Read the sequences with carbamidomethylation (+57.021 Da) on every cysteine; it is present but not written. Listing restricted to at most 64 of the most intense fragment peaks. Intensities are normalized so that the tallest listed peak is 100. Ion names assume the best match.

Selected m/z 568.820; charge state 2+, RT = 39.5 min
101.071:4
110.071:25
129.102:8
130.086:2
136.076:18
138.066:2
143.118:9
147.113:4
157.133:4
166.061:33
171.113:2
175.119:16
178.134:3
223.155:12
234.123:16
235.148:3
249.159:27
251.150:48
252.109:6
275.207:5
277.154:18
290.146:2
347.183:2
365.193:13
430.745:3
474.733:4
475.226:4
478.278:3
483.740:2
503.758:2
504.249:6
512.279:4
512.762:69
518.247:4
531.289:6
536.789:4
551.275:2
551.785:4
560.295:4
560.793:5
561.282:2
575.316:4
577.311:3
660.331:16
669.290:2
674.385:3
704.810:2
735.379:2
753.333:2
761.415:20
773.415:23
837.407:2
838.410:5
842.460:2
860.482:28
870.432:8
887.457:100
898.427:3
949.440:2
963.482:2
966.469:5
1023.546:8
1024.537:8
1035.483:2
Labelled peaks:
* 147.113 = y1+
* 275.207 = y2+
* 575.316 = y5+
* 674.385 = y6+
* 761.415 = y7+
* 860.482 = y8+
* 430.745 = y8++
* 1023.546 = y9+
* 512.279 = y9++
* 277.154 = b2+
* 129.102 = y1-H2O+
* 130.086 = y1-NH3+
* 249.159 = a2+
* 136.076 = immonium Y
Match: IYVSVNADKK (99%)
Modifications: none
Calculated monoisotopic mass: 1135.6237 Da
Intensity explained: 23%
Bond coverage: 7 of 9
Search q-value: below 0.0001
Residues the ladder does not order: N6-D8

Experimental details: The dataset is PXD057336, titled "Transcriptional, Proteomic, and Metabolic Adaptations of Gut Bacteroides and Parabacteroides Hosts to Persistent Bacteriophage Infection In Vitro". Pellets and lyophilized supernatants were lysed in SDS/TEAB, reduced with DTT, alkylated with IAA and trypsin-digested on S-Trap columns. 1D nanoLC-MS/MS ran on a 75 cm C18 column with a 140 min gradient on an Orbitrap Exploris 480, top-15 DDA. Proteolytic enzyme: trypsin. Note that the data were acquired on Orbitrap Exploris 480 with HCD fragmentation.